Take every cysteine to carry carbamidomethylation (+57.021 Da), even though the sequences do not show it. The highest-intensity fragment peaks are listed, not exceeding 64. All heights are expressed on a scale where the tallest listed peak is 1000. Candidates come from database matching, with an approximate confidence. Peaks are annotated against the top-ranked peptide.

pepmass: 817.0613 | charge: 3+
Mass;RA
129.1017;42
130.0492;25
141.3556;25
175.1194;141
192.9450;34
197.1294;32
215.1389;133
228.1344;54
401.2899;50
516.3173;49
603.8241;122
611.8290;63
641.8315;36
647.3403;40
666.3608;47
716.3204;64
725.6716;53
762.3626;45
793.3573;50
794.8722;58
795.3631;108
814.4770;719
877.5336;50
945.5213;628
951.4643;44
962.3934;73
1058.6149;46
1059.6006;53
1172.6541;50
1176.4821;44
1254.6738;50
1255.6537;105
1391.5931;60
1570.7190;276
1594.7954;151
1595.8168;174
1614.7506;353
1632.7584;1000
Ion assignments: y1 = 175.1194; y3 = 401.2899; y4 = 516.3173; y7 = 814.4770; y8 = 945.5213; y9 = 1058.6149; y10 = 1172.6541; b7 = 716.3204; b9 = 962.3934; b11 = 1176.4821; b13 = 1391.5931
Suggested sequence: NKSEGEAMDVDTNLMGQIDLLR (90%)
Chemical formula: C100H169N29O38S2
Calculated mass: 2448.1625 Da
Precursor mass error: -0.2 ppm
Share of listed intensity explained: 37%
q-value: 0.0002
Source protein: Neurochondrin homolog (LOC113498920, A0A7E5W2Y6)
Position in protein: 431-452
Species: Trichoplusia ni
Residues whose order the peaks leave open: N1-A7, M8-D9, V10-D11, G16-I18

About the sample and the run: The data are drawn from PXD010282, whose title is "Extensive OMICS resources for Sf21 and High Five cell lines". Species listed for the study: Spodoptera frugiperda and Trichoplusia ni. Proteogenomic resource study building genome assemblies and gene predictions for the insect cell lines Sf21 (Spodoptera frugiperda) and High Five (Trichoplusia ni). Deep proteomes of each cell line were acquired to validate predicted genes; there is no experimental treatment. Recorded for this sample: strain: High Five; material: cells; extract: tryptic peptides, high pH reversed-phase prefractionated; method: MaxQuant Andromeda peak list, HCD FTMS. Proteins were digested with trypsin. Multiply charged fragments may be listed at their singly charged m/z, since the data were charge-deconvoluted.